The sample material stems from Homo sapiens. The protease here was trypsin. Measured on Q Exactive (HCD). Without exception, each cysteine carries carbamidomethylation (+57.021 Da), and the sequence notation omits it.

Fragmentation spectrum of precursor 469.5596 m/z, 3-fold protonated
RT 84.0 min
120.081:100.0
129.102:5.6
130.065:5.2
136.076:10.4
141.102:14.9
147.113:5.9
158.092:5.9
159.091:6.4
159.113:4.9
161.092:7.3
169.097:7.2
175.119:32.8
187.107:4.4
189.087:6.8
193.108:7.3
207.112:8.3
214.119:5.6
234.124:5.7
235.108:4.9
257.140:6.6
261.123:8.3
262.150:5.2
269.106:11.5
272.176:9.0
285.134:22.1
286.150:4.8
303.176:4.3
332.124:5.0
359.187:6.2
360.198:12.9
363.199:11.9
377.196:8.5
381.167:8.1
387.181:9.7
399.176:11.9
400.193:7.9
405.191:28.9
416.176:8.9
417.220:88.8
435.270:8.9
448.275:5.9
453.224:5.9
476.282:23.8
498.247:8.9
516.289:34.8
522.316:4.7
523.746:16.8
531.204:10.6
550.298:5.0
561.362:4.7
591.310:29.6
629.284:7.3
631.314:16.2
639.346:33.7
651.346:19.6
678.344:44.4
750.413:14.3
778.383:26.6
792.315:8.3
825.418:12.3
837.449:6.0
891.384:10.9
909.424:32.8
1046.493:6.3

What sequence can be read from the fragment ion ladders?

At charge 3+, a precursor m/z of 469.5596 gives a neutral mass of 1405.657 Da.

In the y series, reading runs from the C-terminus and begins at water plus a proton (19.018):
y1 175.119: +156.101 = R
y2 303.176: +128.057 = Q
y3 360.198: +57.022 = G
y4 417.220: +57.022 = G
y5 516.289: +99.069 = V
y6 631.314: +115.025 = D
y7 778.383: +147.069 = F
y8 909.424: +131.041 = M
y9 1046.493: +137.069 = H
From the last y ion up to MH+: 360.17 = an unread stretch

b ions in order from the N-terminus, measured from a proton (1.007):
b2 214.119: +213.112 = perhaps G + R, or N + V (order unknown)
b4 498.247: +284.128 = perhaps F + H (order unknown)
b5 629.284: +131.037 = M
b7 891.384: +262.100 = perhaps D + F, or M + M (order unknown)

b 214.119 plus y 1046.493 differs from the neutral mass plus two protons by 147.06 = F

Sequence with mass gaps: {213.112}FHMFDVGGQR.

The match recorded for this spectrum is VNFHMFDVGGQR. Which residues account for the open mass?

Gap 213.112 -> VN (213.111)
Peptide mass: 1405.656 Da (calculated).

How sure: very high, 99%
What each peak is:
120.081: Imm-F
417.220: y4
516.289: y5
909.424: y8
175.119: y1
778.383: y7
285.134: int(FH)
523.746: y9 2+
631.314: y6
360.198: y3
399.176: int(NFH)
269.106: int(HM)
891.384: b7
531.204: int(HMFD)
498.247: b4
416.176: int(FHM)
400.193: y4-NH3
629.284: b5
257.140: int(FH-CO)
1046.493: y9
158.092: y1-NH3
214.119: b2
286.150: y2-NH3
303.176: y2